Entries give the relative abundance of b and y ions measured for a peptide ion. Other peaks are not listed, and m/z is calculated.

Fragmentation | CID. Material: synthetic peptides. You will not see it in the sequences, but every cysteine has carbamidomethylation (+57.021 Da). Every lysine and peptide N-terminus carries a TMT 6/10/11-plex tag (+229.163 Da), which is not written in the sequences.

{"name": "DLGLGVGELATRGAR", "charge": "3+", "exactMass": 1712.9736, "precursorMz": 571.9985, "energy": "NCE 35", "mzs": [175.1190, 230.1430, 246.1561, 303.1775, 316.1854, 345.1971, 372.7274, 437.2487, 458.2812, 459.2786, 465.7594, 515.3027, 543.8044, 560.3263, 600.3464, 628.3867, 631.3634, 685.4082, 706.4089, 734.9197, 744.4475, 770.4382, 784.4766, 841.4981, 873.4901, 930.5115, 970.5406, 1083.6248], "intensities": [5, 10, 2, 7, 1, 16, 56, 2, 10, 6, 5, 14, 22, 8, 3, 15, 4, 100, 19, 11, 3, 57, 14, 7, 1, 2, 24, 2], "label": ["y1", "y4++", "y2", "y3", "y6++", "b1", "y7++", "y8++", "b2", "y4", "y9++", "b3", "y11++", "y5", "y12++", "b4", "y6", "b5", "b12++", "b13++", "y7", "b14++", "b6", "b7", "y8", "y9", "b8", "b9"]}

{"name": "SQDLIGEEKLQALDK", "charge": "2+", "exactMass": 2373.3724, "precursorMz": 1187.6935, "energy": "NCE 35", "mzs": [376.2757, 445.2608, 491.3027, 560.2878, 604.3867, 637.4158, 673.3718, 675.4238, 701.9371, 729.9139, 766.4584, 786.4559, 794.9692, 803.4824, 843.4774, 850.4852, 851.5112, 886.0037, 908.0532, 916.5665, 942.5458, 965.5667, 972.5200, 1000.0592, 1029.5959, 1101.5625, 1273.8243, 1402.8669, 1458.8204, 1531.9095, 1571.9045, 1588.9310, 1699.9630, 1702.0151, 1771.0002, 1815.0991, 1884.0842, 1930.1261, 1999.1112], "intensities": [41, 4, 13, 65, 5, 3, 24, 15, 5, 4, 2, 42, 14, 10, 8, 16, 4, 9, 70, 15, 13, 5, 22, 100, 6, 32, 18, 25, 21, 7, 21, 54, 20, 17, 12, 50, 19, 4, 87], "label": ["y1", "b2", "y2", "b3", "y3", "y7++", "b4", "y4", "y8++", "b9++", "y9++", "b5", "y10++", "y5", "b6", "b11++", "y11++", "b12++", "y12++", "y6", "b13++", "y13++", "b7", "b14++", "y14++", "b8", "y7", "y8", "b9", "y9", "b10", "y10", "b11", "y11", "b12", "y12", "b13", "y13", "b14"]}

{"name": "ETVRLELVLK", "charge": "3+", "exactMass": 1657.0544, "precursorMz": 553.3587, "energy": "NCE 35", "mzs": [188.6415, 358.2186, 359.2128, 376.2757, 414.7607, 415.7811, 460.2605, 472.3231, 479.2820, 489.3598, 535.8240, 559.3289, 585.3582, 588.4282, 599.9079, 641.9003, 650.4317, 701.5123, 715.4300, 830.5549, 943.6389, 957.5566, 1070.6407, 1169.7091, 1282.7932], "intensities": [2, 34, 13, 49, 9, 2, 7, 2, 100, 78, 20, 8, 29, 39, 5, 17, 51, 47, 40, 6, 11, 1, 2, 3, 2], "label": ["y1++", "b4++", "b1", "y1", "b5++", "y5++", "b2", "y6++", "b6++", "y2", "b7++", "b3", "b8++", "y3", "y8++", "b9++", "y9++", "y4", "b4", "y5", "y6", "b6", "b7", "b8", "b9"]}

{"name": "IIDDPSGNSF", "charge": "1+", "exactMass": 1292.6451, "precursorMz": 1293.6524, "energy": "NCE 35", "mzs": [456.3383, 571.3653, 608.2675, 686.3922, 783.4450, 870.4770, 927.4985, 951.4054, 1041.5414, 1128.5735], "intensities": [5, 28, 3, 100, 1, 4, 3, 2, 12, 10], "label": ["b2", "b3", "y6", "b4", "b5", "b6", "b7", "y9", "b8", "b9"]}

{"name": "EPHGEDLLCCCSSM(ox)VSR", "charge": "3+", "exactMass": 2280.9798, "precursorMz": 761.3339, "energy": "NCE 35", "mzs": [262.1510, 297.1659, 325.6766, 359.2128, 361.2194, 390.1979, 421.6784, 447.7114, 456.2656, 501.6937, 504.2534, 508.2548, 560.7955, 581.7090, 593.3245, 595.2868, 638.2511, 640.8108, 650.3459, 682.3188, 694.7931, 720.8261, 752.3066, 779.3885, 800.8414, 816.8279, 842.3495, 844.3574, 845.3386, 887.8734, 894.4155, 913.8680, 961.3911, 962.3944, 1002.3801, 1007.4995, 1010.9254, 1054.4414, 1120.5836, 1162.4108, 1275.4949, 1280.6143, 1388.5790], "intensities": [6, 10, 6, 25, 10, 15, 2, 100, 13, 6, 77, 10, 75, 17, 27, 31, 13, 25, 13, 35, 12, 42, 33, 10, 10, 6, 29, 15, 15, 8, 13, 8, 23, 27, 48, 25, 23, 12, 23, 62, 17, 4, 4], "label": ["y2", "b3++", "b4++", "b1", "y3", "b5++", "y7++", "b6++", "b2", "y8++", "b7++", "y4", "b8++", "y9++", "b3", "y5", "y10++", "b9++", "b4", "y6", "y11++", "b10++", "y12++", "b5", "b11++", "y13++", "y7", "b12++", "y14++", "b13++", "b6", "y15++", "b14++", "y16++", "y8", "b7", "b15++", "b16++", "b8", "y9", "y10", "b9", "y11"]}

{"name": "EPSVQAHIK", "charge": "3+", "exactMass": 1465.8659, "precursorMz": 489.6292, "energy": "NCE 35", "mzs": [313.7130, 349.2315, 359.2128, 376.2757, 413.2608, 456.2656, 462.7950, 543.2976, 546.3060, 554.8375, 626.4187, 642.3660, 697.4558, 770.4246, 825.5144, 841.4617], "intensities": [40, 15, 11, 100, 4, 1, 11, 14, 28, 18, 31, 21, 13, 22, 1, 48], "label": ["y3++", "y4++", "b1", "y1", "y5++", "b2", "y6++", "b3", "b8++", "y8++", "y3", "b4", "y4", "b5", "y5", "b6"]}

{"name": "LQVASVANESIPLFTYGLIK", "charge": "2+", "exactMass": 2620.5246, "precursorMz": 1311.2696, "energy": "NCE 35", "mzs": [376.2757, 471.3128, 489.3598, 570.3813, 602.4438, 641.4184, 659.4653, 728.4504, 822.5287, 827.5188, 898.5559, 923.5764, 1012.5989, 1070.6448, 1141.6415, 1183.7288, 1228.6735, 1280.7816, 1341.7576, 1393.8656, 1480.8977, 1551.8944, 1609.9403, 1698.9628, 1723.9832, 1795.0203, 1800.0105, 1894.0887, 1963.0739, 1981.1207], "intensities": [3, 10, 5, 11, 3, 15, 8, 14, 8, 17, 18, 12, 10, 11, 21, 2, 23, 100, 21, 8, 16, 4, 6, 3, 10, 18, 2, 3, 2, 5], "label": ["y1", "b2", "y2", "b3", "y3", "b4", "y4", "b5", "y5", "b6", "b7", "y6", "b8", "y7", "b9", "y8", "b10", "y9", "b11", "y10", "y11", "b13", "y12", "b14", "y13", "y14", "b15", "y15", "b16", "y16"]}

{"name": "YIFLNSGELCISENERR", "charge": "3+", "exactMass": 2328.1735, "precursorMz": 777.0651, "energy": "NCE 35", "mzs": [230.6350, 287.6564, 331.2201, 352.1777, 393.2336, 395.6937, 452.2358, 460.2627, 506.3176, 532.2511, 574.3056, 588.7932, 653.3860, 681.8251, 703.3482, 725.3412, 766.4701, 782.3626, 790.3802, 838.9047, 880.5130, 903.4643, 912.4389, 967.5450, 968.9809, 1024.5665, 1063.4949, 1078.0382, 1153.6091, 1176.5790, 1266.6931, 1426.7238, 1539.8079, 1755.8824], "intensities": [24, 24, 33, 3, 48, 9, 9, 9, 55, 9, 12, 100, 76, 9, 9, 24, 67, 3, 12, 9, 45, 12, 88, 24, 39, 18, 9, 100, 64, 6, 21, 6, 3, 3], "label": ["y3++", "y4++", "y2", "y5++", "b1", "y6++", "y7++", "y3", "b2", "y8++", "y4", "y9++", "b3", "y11++", "y5", "y12++", "b4", "y13++", "y6", "y14++", "b5", "y7", "y15++", "b6", "y16++", "b7", "y8", "b16++", "b8", "y9", "b9", "b10", "b11", "b13"]}

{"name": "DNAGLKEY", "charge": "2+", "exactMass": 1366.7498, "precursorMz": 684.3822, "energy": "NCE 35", "mzs": [345.1971, 459.2401, 512.2872, 529.3240, 530.2772, 587.2986, 593.8452, 668.3817, 700.3827, 781.4657, 838.4872, 909.5243, 1023.5672], "intensities": [25, 12, 2, 45, 18, 13, 100, 15, 12, 7, 22, 13, 27], "label": ["b1", "b2", "y7++", "b6++", "b3", "b4", "b7++", "y3", "b5", "y4", "y5", "y6", "y7"]}

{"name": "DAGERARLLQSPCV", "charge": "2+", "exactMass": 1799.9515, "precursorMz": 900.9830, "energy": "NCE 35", "mzs": [345.1971, 375.1697, 462.2017, 493.2725, 590.2603, 600.3375, 602.2983, 670.3858, 713.9019, 728.8881, 758.3994, 762.4282, 816.4284, 829.4365, 842.4435, 985.5377, 1043.5667, 1199.6677, 1456.7689], "intensities": [4, 4, 2, 1, 1, 2, 3, 5, 3, 100, 2, 1, 9, 3, 26, 7, 2, 3, 4], "label": ["b1", "y3", "y4", "b7++", "y5", "y10++", "b4", "b10++", "b11++", "y13++", "b5", "b12++", "y7", "b6", "b13++", "b7", "y9", "y10", "y13"]}

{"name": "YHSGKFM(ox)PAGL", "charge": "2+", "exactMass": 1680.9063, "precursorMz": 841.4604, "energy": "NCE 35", "mzs": [357.2133, 393.2336, 504.2487, 516.3055, 530.2924, 576.8179, 589.8398, 617.3245, 645.3473, 651.3171, 663.3575, 674.3459, 711.8839, 747.4024, 775.9131, 1008.5750, 1031.6039, 1065.5964, 1152.6284, 1178.6722, 1289.6874, 1325.7076], "intensities": [14, 21, 2, 15, 22, 3, 38, 18, 7, 3, 100, 4, 47, 67, 42, 2, 11, 9, 16, 13, 15, 12], "label": ["y4", "b1", "y5", "b5++", "b2", "y9++", "b6++", "b3", "y10++", "y6", "b7++", "b4", "b8++", "b9++", "b10++", "y7", "b5", "y8", "y9", "b6", "y10", "b7"]}

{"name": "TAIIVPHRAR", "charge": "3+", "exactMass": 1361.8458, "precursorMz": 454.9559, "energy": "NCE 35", "mzs": [175.1190, 246.1561, 270.1617, 318.6881, 331.2179, 368.2223, 402.2572, 424.7643, 481.3052, 515.3391, 516.8249, 539.3161, 559.3558, 594.8744, 628.4232, 636.3688, 727.4915, 735.4373, 848.5213, 961.6054], "intensities": [20, 7, 2, 88, 6, 24, 22, 26, 12, 65, 26, 20, 49, 43, 100, 66, 37, 6, 1, 1], "label": ["y1", "y2", "y4++", "y5++", "b1", "y6++", "y3", "y7++", "y8++", "b3", "y9++", "y4", "b8++", "b9++", "b4", "y5", "b5", "y6", "y7", "y8"]}